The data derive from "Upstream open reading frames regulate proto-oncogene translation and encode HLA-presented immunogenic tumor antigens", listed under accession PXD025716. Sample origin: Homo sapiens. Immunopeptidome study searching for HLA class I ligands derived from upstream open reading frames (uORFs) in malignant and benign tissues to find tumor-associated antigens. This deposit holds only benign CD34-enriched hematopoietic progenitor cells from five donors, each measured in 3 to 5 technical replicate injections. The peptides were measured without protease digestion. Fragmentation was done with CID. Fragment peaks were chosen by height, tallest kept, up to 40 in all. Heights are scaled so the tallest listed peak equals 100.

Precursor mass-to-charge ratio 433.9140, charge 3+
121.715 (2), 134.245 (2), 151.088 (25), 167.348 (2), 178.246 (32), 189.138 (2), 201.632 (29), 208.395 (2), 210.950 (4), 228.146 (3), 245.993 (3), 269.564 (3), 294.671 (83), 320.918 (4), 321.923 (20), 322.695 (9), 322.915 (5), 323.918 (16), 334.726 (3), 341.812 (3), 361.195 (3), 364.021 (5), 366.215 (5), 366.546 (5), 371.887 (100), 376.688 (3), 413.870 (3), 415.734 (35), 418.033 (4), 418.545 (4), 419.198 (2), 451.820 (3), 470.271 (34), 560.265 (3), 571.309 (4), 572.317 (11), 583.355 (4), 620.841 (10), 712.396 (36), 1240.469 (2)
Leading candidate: RALELEARRW (high, 99%)
Formula: C57H94N20O15; Theoretical neutral mass: 1298.7208 Da; Matched intensity: 40%; Organism: Homo sapiens; Neutral mass: 1298.720 Da
Assignments:
m/z 294.671: y4++
m/z 712.396: b6
m/z 415.734: y6++
m/z 470.271: b4
m/z 572.317: y9++
m/z 571.309: y4-NH3
m/z 583.355: b5
m/z 228.146: b2
m/z 361.195: y2